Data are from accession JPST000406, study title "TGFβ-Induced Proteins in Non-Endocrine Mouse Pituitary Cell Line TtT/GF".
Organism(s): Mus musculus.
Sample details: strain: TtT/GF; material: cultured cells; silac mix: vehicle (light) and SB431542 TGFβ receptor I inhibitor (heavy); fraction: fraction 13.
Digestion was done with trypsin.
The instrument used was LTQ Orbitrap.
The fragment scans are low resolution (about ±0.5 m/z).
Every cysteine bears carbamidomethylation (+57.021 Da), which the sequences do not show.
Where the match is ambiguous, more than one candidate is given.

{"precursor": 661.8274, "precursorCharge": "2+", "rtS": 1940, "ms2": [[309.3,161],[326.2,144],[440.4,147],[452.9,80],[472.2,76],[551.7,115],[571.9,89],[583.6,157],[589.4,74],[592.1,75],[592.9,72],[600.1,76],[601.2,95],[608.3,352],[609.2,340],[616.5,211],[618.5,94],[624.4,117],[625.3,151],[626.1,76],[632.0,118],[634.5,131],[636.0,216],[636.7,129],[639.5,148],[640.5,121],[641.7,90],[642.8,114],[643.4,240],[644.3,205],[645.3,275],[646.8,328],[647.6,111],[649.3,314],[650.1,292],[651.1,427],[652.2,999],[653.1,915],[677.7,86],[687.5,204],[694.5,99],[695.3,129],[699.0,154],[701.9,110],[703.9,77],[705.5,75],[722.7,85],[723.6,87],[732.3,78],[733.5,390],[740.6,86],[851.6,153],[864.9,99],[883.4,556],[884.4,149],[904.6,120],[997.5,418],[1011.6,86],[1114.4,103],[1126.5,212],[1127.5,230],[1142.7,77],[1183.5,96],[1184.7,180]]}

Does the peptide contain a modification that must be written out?
Yes, as follows: a heavy SILAC label on R2 and a heavy SILAC label on R10.

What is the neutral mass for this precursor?
1321.640 Da, found by subtracting 1.00728 from the m/z and multiplying the difference by 2.

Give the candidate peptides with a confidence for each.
{"YR[+6.0201]NPVSQCMR[+6.0201]": "99%"}

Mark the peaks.
309.3: b2-NH3 | 326.2: b2 | 440.4: b3 | 472.2: y3 | 600.1: y4 | 618.5: b5-H2O | 687.5: y5 | 705.5: b6-H2O | 723.6: b6 | 851.6: b7 | 883.4: y7 | 884.4: y7 M+1 | 997.5: y8 | 1011.6: b8

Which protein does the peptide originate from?
TAR DNA-binding protein 43 (Tardbp, Q921F2), residues 43 to 52.

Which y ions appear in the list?
y3, y4, y5, y7 and y8.